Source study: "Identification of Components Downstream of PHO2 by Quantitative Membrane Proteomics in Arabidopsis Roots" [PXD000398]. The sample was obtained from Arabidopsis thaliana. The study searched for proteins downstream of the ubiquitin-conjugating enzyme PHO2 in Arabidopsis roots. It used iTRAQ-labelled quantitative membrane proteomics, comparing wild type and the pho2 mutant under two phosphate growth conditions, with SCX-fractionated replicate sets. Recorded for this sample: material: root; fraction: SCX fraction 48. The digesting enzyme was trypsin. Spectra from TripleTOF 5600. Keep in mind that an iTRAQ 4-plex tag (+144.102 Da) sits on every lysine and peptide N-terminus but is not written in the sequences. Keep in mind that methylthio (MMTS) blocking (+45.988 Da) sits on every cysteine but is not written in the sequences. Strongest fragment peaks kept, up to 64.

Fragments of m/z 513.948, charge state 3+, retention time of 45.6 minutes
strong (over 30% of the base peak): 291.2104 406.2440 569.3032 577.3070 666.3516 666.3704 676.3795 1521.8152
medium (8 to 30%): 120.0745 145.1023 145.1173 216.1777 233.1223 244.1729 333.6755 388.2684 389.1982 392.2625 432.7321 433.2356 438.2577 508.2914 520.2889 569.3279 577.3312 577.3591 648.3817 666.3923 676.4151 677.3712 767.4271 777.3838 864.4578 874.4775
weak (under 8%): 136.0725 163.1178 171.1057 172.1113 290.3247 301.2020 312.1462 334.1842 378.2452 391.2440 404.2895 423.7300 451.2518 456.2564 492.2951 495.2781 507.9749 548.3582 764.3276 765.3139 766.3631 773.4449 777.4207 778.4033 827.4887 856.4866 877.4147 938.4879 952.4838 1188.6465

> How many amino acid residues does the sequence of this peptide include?
It contains 11 residues.

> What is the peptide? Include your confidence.
VFEGVPTPYDK (confidence 99%)

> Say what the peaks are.
676.38 b5, 577.31 b4, 666.35 y4, 291.21 y1, 569.30 y3, 406.24 y2, 520.29 b3, 244.17 b1, 648.38 a5, 864.46 y6, 874.48 b7, 432.73 y6 2+, 492.30 a3, 423.73 y6-H2O 2+, 391.24 b2, 773.44 b6

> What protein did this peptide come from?
Large ribosomal subunit protein uL13z (RPL13AA, Q9SFU1), residues 109 to 119; the same sequence is also encoded elsewhere (other genes: 2).

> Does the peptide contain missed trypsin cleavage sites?
There are none.

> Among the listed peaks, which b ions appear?
b1, b2, b3, b4, b5, b6 and b7.

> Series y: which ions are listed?
y1, y2, y3, y4 and y6.